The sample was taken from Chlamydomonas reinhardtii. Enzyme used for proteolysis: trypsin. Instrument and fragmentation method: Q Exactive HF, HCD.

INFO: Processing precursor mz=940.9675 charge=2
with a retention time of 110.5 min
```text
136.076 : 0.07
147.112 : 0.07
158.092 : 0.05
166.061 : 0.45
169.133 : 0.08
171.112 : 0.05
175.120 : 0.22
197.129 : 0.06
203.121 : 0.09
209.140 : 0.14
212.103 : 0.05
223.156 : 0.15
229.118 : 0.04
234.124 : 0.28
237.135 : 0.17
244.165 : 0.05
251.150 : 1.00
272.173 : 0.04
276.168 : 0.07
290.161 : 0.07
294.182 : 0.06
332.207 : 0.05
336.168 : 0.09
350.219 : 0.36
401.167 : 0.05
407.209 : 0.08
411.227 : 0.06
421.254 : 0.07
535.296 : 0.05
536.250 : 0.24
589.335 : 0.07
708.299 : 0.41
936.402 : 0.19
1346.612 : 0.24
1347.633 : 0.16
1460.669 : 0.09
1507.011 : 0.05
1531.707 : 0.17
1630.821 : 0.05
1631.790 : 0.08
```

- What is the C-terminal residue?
  Arginine, written R.

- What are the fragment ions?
  175.120 y(1) +R; 276.168 y(2) +T; 407.209 y(3) +M; 536.250 y(4) +E; 708.299 y(6) +GD; 936.402 y(8) +LD; 1346.612 y(12); 1460.669 y(13) +N; 1531.707 y(14) +A; 251.150 b(2) +IH; 350.219 b(3) +V; 421.254 b(4) +A; 535.296 b(5) +N; 158.092 y(1)-NH3; 332.207 b(3)-H2O; 223.156 a(2); 169.133 internal-PV-CO; 171.112 internal-VA; 197.129 internal-PV; 209.140 internal-HV-CO; 212.103 internal-NP; 229.118 internal-DL; 237.135 internal-HV; 401.167 internal-DLDG; 411.227 internal-PVVD

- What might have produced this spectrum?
  * IHVANPVVDLDGDEMTR [0.99]